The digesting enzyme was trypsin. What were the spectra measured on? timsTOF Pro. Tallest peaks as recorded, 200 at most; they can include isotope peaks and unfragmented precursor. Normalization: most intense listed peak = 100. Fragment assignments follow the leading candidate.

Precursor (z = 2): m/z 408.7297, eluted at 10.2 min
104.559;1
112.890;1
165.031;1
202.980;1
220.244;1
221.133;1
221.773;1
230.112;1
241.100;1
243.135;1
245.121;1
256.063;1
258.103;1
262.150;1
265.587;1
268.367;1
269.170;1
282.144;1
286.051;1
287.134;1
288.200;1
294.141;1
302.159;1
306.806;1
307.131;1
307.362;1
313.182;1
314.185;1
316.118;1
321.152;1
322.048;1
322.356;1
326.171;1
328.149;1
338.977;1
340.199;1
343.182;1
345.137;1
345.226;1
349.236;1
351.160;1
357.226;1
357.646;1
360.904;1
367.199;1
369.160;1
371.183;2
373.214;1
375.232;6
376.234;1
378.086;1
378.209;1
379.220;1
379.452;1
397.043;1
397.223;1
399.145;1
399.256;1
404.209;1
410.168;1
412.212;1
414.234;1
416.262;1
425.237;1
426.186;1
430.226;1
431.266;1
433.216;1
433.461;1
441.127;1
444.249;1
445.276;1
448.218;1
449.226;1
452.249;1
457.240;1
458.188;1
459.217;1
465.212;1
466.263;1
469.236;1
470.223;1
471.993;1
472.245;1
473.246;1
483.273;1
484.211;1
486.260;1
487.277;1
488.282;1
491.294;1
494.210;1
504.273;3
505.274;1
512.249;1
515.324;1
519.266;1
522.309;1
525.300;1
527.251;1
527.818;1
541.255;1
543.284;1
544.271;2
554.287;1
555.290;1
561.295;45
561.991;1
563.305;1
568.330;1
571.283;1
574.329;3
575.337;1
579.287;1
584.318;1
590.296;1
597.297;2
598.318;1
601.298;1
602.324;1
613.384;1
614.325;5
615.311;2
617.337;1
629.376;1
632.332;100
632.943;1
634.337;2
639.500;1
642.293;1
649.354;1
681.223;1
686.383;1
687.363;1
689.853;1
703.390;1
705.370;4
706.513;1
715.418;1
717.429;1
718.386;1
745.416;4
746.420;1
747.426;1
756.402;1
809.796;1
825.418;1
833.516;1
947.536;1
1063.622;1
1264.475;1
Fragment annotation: 245.121: y2-NH3, 262.150: y2, 313.182: b4, 357.226: y3-H2O, 373.214: y7++, 375.232: y3, 376.234: y3 iso1, 486.260: y4-H2O, 504.273: y4, 505.274: y4 iso1, 543.284: y5-H2O, 544.271: y5-NH3, 561.295: y5, 614.325: y6-H2O, 615.311: y6-NH3, 632.332: y6, 745.416: y7, 746.420: y7 iso1, 747.426: y7 iso2
Assignment: ALAGELSR
Confidence in the match: secure
Calculated mass: 815.4501 Da
Error: -6.4 ppm
Share of listed intensity explained: 75%
Bond coverage: 6 of 7
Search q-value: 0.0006
Precursor neutral mass: 815.445 Da